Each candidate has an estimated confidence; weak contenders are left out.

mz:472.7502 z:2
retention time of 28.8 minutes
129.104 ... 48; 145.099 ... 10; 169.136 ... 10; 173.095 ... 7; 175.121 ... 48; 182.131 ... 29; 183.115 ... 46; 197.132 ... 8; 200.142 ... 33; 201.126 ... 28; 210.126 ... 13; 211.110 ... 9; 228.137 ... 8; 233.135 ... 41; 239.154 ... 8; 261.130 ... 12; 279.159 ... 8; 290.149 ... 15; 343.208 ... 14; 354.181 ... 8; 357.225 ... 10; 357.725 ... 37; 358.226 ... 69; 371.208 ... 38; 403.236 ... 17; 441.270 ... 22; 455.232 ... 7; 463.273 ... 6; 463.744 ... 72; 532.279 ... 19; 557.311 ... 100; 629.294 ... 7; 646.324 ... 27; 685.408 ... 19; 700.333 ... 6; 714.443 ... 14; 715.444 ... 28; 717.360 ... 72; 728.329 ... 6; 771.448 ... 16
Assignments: 717.360 -> y6 | 463.744 -> precursor-H2O²⁺ | 175.121 -> y1 | 200.142 -> a2 | 646.324 -> y5 | 532.279 -> y4 | 403.236 -> y3 | 290.149 -> y2 | 210.126 -> b2-H2O | 211.110 -> b2-NH3 | 228.137 -> b2 | 629.294 -> y5-NH3 | 700.333 -> y6-NH3
Likeliest peptide: QVANELDR (99%)
Error: +14.3 ppm
Bonds covered: 6 of 7
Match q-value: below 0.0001
Neutral mass: 943.486 Da
Order not shown by the fragments: Q1-V2

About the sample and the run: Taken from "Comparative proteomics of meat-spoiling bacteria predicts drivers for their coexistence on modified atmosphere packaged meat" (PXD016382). The digesting enzyme was trypsin. For these measurements the instrument was Q Exactive HF-X and fragmentation was done by HCD.